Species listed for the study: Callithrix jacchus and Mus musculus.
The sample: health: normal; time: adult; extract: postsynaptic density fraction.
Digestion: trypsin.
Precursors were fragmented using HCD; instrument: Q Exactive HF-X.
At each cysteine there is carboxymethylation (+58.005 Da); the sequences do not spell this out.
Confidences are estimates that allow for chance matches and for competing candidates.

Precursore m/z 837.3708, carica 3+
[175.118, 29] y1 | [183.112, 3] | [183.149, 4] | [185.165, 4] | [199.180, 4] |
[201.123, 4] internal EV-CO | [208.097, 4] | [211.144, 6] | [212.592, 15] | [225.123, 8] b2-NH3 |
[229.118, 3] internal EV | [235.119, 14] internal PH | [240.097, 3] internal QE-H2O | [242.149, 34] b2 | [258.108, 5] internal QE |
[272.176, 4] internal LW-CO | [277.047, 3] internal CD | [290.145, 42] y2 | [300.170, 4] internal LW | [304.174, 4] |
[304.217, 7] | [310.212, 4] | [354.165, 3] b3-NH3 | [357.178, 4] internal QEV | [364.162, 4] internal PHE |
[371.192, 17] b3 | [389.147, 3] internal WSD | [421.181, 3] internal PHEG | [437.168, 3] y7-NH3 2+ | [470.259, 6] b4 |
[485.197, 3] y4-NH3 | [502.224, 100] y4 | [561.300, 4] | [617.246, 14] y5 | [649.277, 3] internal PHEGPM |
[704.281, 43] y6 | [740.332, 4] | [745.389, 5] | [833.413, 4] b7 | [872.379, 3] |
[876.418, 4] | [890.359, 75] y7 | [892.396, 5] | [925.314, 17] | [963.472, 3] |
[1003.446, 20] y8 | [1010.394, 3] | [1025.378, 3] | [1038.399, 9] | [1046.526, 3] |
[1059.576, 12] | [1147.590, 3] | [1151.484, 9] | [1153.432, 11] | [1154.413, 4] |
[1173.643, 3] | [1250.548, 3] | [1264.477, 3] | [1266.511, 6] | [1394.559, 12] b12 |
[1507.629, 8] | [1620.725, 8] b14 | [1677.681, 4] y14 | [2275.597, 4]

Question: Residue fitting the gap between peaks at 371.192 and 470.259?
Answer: Spacing 99.067 -> valine (V), residue mass 99.068.

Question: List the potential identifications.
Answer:
1. LQEVPHEGPMCDLLWSDPDDR	99%

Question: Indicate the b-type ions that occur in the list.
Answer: b2, b3, b4, b7, b12 and b14.

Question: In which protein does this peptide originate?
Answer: Serine/threonine-protein phosphatase 2A catalytic subunit alpha isoform (Ppp2ca, P63330, Mus musculus), residues 186 to 206 (shared; other genes: 2).

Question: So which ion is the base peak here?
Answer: The peak at m/z 502.224 is assigned to y4, which represents the last 4 residues (PDDR), charge 1+.

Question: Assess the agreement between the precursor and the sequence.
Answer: From the calculated m/z, 837.3703, an error of +0.6 ppm follows.